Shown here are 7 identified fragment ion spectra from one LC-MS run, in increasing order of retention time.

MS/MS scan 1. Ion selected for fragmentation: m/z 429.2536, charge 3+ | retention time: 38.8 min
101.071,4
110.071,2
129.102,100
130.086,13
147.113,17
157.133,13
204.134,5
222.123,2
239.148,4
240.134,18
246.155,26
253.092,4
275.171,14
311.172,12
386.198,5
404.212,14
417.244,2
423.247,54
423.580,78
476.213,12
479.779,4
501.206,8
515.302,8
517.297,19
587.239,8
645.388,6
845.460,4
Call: QKAIAEKIEAGK
Estimated probability: 99%
Molecular formula: C56H100N16O18
Bonds covered: 9 of 11
Organism: Pseudomonas putida
Assignments:
| m/z | ion |
|---|---|
| 147.113 | y(1) |
| 204.134 | y(2) |
| 275.171 | y(3) |
| 404.212 | y(4) |
| 517.297 | y(5) |
| 645.388 | y(6) |
| 845.460 | y(8) |
| 479.779 | y(9)^2 |
| 515.302 | y(10)^2 |
| 129.102 | y(1)-18 |
| 130.086 | y(1)-17 |
| 386.198 | y(4)-18 |
| 239.148 | b(2)-18 |
| 240.134 | b(2)-17 |
| 311.172 | b(3)-17 |
| 101.071 | a(1) |
| 423.580 | precursor-17^3 |

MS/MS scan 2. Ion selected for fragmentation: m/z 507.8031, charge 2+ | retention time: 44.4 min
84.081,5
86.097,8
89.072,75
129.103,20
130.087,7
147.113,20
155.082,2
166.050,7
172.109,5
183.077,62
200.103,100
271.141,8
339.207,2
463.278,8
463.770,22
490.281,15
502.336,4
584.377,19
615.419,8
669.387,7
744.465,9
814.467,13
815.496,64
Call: AQAELNKLK
Estimated probability: 99%
Molecular formula: C44H79N13O14
Bonds covered: 5 of 8
Organism: Pseudomonas putida
Assignments:
| m/z | ion |
|---|---|
| 147.113 | y(1) |
| 502.336 | y(4) |
| 615.419 | y(5) |
| 744.465 | y(6) |
| 815.496 | y(7) |
| 200.103 | b(2) |
| 271.141 | b(3) |
| 129.103 | y(1)-18 |
| 130.087 | y(1)-17 |
| 463.278 | y(8)-18^2 |
| 463.770 | y(8)-17^2 |
| 183.077 | b(2)-17 |
| 172.109 | a(2) |
| 84.081 | imm(K-17) |
| 86.097 | imm(L/I) |

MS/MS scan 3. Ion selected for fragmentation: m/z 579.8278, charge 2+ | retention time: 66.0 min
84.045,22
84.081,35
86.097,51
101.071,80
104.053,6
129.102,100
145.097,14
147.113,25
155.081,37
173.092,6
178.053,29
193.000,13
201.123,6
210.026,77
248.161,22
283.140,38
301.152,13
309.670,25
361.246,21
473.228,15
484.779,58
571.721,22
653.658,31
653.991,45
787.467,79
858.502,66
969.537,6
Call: ATQAGANAILTK
Estimated probability: 99%
Molecular formula: C49H87N15O17
Bonds covered: 6 of 11
Organism: Pseudomonas putida
Assignments:
| m/z | ion |
|---|---|
| 147.113 | y(1) |
| 248.161 | y(2) |
| 361.246 | y(3) |
| 787.467 | y(8) |
| 858.502 | y(9) |
| 173.092 | b(2) |
| 301.152 | b(3) |
| 129.102 | y(1)-18 |
| 969.537 | y(10)-17 |
| 484.779 | y(10)-18^2 |
| 155.081 | b(2)-18 |
| 283.140 | b(3)-18 |
| 145.097 | a(2) |
| 84.045 | imm(Q-17) |
| 84.081 | imm(K-17) |
| 86.097 | imm(L/I) |
| 101.071 | imm(Q) |

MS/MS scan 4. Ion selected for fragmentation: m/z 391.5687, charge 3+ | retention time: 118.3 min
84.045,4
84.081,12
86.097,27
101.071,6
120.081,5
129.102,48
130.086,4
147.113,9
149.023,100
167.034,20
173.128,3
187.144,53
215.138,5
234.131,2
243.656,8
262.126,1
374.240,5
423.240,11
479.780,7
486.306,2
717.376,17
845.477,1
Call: TLLKDLDGAVK
Estimated probability: 99%
Molecular formula: C52H93N13O17
Bonds covered: 5 of 10
Organism: Pseudomonas putida
Assignments:
| m/z | ion |
|---|---|
| 147.113 | y(1) |
| 374.240 | y(4) |
| 717.376 | y(7) |
| 845.477 | y(8) |
| 423.240 | y(8)^2 |
| 479.780 | y(9)^2 |
| 215.138 | b(2) |
| 129.102 | y(1)-18 |
| 130.086 | y(1)-17 |
| 187.144 | a(2) |
| 84.081 | imm(K-17) |
| 86.097 | imm(L/I) |

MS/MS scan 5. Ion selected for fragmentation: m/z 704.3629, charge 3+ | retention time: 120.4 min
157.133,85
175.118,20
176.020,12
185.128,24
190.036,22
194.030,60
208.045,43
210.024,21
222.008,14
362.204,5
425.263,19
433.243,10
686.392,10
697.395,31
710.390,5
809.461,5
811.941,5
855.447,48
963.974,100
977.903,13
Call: AIGC[Carbamidomethyl]SNDGQASLKVVADHIR
Estimated probability: 90%
Molecular formula: C87H147N29O30S
Bonds covered: 7 of 19
Organism: Pseudomonas putida
Assignments:
| m/z | ion |
|---|---|
| 175.118 | y(1) |
| 425.263 | y(3) |
| 710.390 | y(6) |
| 809.461 | y(7) |
| 697.395 | y(13)^2 |
| 855.447 | y(16)^2 |
| 963.974 | y(18)^2 |
| 185.128 | b(2) |
| 157.133 | a(2) |

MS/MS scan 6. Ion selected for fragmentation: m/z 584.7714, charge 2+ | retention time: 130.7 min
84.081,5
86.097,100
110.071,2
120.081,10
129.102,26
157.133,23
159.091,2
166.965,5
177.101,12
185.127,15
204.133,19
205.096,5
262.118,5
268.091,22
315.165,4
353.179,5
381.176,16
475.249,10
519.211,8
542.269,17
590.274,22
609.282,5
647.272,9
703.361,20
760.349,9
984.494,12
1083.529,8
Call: GFGFIQGDDGR
Estimated probability: 99%
Molecular formula: C51H73N15O17
Bonds covered: 5 of 10
Organism: Pseudomonas putida
Assignments:
| m/z | ion |
|---|---|
| 519.211 | y(5) |
| 647.272 | y(6) |
| 760.349 | y(7) |
| 205.096 | b(2) |
| 262.118 | b(3) |
| 177.101 | a(2) |
| 86.097 | imm(L/I) |
| 120.081 | imm(F) |

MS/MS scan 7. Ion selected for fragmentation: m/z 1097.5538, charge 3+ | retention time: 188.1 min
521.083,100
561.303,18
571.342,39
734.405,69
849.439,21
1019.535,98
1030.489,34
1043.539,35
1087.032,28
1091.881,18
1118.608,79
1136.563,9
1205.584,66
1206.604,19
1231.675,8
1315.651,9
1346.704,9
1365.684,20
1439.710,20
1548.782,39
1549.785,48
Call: IGDKFTFSTAHPLTEGNQDIVGIDYPDLVK
Estimated probability: 90%
Molecular formula: C149H228N36O48
Bonds covered: 9 of 29
Organism: Pseudomonas putida
Assignments:
| m/z | ion |
|---|---|
| 571.342 | y(5) |
| 734.405 | y(6) |
| 849.439 | y(7) |
| 1019.535 | y(9) |
| 1118.608 | y(10) |
| 1231.675 | y(11) |
| 1346.704 | y(12) |
| 1043.539 | y(19)^2 |
| 1365.684 | y(25)^2 |
| 561.303 | b(5) |
| 1205.584 | b(11) |
| 1030.489 | b(19)^2 |
| 1087.032 | b(20)^2 |
| 1136.563 | b(21)^2 |
| 1091.881 | precursor-17^3 |

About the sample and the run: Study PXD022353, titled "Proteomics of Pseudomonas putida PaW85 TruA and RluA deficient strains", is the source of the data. organism=Pseudomonas putida KT2440. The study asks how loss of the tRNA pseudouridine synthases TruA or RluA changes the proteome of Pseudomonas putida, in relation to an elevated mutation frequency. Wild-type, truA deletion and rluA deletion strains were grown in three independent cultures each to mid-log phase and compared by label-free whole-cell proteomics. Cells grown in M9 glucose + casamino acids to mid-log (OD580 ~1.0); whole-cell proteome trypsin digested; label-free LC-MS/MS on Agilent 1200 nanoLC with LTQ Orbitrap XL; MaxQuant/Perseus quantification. Conditions of this sample: strain: PaW85 (KT2440 isogenic); material: whole cells; genotype: rluA deletion; medium: M9 glucose + casamino acids; time: mid-log phase. The protein sample was treated with trypsin for digestion. Note that the instrument was LTQ Orbitrap XL.